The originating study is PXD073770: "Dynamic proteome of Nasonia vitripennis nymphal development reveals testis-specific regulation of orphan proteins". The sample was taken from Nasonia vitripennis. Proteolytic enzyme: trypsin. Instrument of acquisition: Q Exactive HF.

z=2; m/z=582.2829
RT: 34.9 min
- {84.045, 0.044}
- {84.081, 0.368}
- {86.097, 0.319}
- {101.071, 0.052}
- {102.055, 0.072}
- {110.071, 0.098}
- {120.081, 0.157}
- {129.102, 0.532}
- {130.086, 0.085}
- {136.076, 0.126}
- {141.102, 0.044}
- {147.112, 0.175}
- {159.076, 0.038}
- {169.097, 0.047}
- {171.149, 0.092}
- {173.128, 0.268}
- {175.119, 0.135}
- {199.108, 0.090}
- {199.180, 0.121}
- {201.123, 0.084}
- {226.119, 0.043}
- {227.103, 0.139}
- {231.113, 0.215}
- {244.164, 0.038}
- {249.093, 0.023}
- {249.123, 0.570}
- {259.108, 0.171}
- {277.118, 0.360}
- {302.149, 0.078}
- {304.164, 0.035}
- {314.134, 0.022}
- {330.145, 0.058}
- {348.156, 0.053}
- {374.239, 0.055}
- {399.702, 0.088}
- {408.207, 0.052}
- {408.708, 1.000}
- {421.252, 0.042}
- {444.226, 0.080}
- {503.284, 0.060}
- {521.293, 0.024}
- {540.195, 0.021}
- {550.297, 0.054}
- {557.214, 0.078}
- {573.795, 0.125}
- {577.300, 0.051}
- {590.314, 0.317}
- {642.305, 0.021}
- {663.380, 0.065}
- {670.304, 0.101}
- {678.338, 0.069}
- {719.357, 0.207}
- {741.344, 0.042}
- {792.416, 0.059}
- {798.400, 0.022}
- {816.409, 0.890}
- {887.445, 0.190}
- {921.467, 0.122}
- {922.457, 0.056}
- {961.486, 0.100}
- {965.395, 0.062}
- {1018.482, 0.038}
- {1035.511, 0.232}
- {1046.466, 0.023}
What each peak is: y1 +K at 147.112; y3 +NI at 374.239; y4 +E at 503.284; y5 +S at 590.314; y6 +E at 719.357; y7 +P at 816.409; y7^2+ at 408.708; y8 +A at 887.445; y8^2+ at 444.226; b2 +EF at 277.118; b3 +A at 348.156; y1-H2O at 129.102; y1-NH3 at 130.086; y7-H2O at 798.400; y7-H2O^2+ at 399.702; b2-H2O at 259.108; b3-H2O at 330.145; a1 at 102.055; a2 at 249.123; internal AP-CO at 141.102; internal AP at 169.097; internal PE-CO at 199.108; internal PE at 227.103; internal PES at 314.134; internal PESENI at 670.304; imm. E-H2O at 84.045; imm. K-NH3 at 84.081; imm. L/I at 86.097; imm. F at 120.081
Rank 1: EFAPESENIK - 99%
Modified residues: none; Formula: C51H78N12O19; Monoisotopic mass: 1162.5506 Da; Precursor mass error: +0.5 ppm; Intensity explained: 69%; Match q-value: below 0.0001; Order not fixed by the main ion series: E1-F2, N8-I9